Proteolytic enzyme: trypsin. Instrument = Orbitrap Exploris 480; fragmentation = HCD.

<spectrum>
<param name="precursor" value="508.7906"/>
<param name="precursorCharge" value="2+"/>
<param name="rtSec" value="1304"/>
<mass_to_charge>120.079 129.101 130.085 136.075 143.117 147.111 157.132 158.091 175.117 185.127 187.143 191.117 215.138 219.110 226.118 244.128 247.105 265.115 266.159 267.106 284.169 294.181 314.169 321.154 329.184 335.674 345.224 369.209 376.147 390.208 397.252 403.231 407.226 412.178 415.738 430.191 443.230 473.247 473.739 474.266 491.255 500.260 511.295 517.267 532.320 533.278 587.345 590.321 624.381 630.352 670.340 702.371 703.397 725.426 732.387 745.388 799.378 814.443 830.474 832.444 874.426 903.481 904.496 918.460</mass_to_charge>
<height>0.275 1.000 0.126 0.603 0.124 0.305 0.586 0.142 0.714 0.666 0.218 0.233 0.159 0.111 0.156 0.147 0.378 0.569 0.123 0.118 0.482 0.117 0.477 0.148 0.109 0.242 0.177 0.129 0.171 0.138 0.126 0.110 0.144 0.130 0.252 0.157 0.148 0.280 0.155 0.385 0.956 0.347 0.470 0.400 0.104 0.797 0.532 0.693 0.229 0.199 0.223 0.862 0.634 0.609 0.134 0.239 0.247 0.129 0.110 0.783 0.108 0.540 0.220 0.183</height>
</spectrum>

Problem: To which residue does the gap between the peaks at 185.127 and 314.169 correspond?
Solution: Gap 129.042: glutamate (E), residue mass 129.043.

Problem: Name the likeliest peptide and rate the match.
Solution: IAELVTQSR (confident, 99%)

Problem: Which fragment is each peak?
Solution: 175.117 = y_1 | 390.208 = y_3 | 491.255 = y_4 | 590.321 = y_5 | 703.397 = y_6 | 832.444 = y_7 | 903.481 = y_8 | 185.127 = b_2 | 314.169 = b_3 | 158.091 = y_1-NH3 | 473.247 = y_4-H2O | 157.132 = a_2

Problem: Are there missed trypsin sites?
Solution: Missed cleavages: none.

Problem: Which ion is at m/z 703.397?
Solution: mz=703.397; ion=y_6; description=the last 6 residues (LVTQSR), charge 1+

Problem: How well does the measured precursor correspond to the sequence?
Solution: Error in ppm: +0.4 (calculated m/z 508.7904).

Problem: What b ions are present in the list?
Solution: b2 and b3.